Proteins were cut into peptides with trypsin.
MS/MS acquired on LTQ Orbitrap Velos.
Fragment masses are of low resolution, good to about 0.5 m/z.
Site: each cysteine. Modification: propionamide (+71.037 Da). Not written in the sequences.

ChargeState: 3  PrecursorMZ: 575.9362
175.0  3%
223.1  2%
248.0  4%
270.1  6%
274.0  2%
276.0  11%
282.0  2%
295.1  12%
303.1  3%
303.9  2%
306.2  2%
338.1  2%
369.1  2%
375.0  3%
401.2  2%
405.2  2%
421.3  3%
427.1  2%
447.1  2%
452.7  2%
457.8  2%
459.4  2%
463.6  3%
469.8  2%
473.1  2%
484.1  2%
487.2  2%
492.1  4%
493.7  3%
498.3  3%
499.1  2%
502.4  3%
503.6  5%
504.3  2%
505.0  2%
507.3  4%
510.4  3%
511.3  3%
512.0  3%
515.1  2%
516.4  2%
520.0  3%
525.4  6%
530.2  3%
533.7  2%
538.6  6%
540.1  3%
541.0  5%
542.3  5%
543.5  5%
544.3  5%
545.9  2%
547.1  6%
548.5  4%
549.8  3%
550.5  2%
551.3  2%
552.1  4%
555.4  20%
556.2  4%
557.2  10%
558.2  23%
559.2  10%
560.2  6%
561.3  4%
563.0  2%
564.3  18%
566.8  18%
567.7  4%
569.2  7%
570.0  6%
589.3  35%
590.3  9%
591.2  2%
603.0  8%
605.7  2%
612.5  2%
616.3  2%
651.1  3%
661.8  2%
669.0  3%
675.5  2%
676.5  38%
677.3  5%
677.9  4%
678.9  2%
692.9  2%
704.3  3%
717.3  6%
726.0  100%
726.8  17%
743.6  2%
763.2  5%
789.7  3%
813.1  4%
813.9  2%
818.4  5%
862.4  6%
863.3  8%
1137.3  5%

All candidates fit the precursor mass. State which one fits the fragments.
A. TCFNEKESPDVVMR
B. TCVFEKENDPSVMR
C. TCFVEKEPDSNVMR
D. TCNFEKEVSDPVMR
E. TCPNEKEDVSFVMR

Answer: B (TCVFEKENDPSVMR).

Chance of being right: 0.99
Peak annotations: 175.0 -> y1 | 248.0 -> a2 | 276.0 -> b2 | 295.1 -> y5^2+ | 375.0 -> b3 | 405.2 -> y3 | 492.1 -> y4 | 589.3 -> y5 | 590.3 -> y5 M+1 | 651.1 -> b5 | 676.5 -> y11^2+ | 704.3 -> y6 | 726.0 -> y12^2+ | 818.4 -> y7 | 1137.3 -> b9